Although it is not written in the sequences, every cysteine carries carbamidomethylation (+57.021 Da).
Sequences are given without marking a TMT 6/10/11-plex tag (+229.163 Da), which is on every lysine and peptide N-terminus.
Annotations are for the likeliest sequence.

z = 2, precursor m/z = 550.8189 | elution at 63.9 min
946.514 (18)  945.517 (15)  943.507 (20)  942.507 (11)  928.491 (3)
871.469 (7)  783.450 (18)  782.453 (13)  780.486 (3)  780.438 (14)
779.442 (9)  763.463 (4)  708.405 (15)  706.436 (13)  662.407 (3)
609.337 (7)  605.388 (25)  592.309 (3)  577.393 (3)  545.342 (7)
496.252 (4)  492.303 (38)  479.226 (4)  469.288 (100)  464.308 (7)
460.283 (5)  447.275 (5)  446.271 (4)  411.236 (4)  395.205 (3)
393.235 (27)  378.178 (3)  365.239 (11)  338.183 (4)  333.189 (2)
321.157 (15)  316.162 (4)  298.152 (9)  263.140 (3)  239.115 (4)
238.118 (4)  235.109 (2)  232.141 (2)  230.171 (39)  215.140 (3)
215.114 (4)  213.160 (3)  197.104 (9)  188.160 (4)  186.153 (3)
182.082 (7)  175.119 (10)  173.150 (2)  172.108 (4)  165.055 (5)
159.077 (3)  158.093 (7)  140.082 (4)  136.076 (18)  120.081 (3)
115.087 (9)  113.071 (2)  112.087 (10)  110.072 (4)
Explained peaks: 230.17: cleaved tag, 492.30: b2, 393.24: b1, 605.39: b3, 136.08: immonium Y, 708.41: y6, 321.16: y2-NH3, 706.44: b4, 365.24: a1, 112.09: immonium R-NH3, 182.08: y1, 609.34: y5, 464.31: a2, 460.28: b6++, 338.18: y2, 763.46: b5, 496.25: y4, 479.23: y4-NH3, 378.18: y3-NH3, 395.21: y3, 577.39: a3, 592.31: y5-NH3
Best candidate: YVLTGRY (prob. 0.99)
Error: +0.3 ppm
Explained intensity: 42%
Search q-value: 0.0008
Protein: Streptavidin (P22629)
Position in protein: 78-84
Taxon: Streptomyces avidinii
Residues whose order the peaks leave open: none

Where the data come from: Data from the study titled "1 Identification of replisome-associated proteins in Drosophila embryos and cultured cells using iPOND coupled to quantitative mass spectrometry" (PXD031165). Origin (species): Drosophila melanogaster. Sample conditions: extract: iPOND streptavidin pull-down of EdU-labelled nascent chromatin; multiplexed conditions: EdU pulse and thymidine chase replicates. enzyme=trypsin. Frag. method: HCD.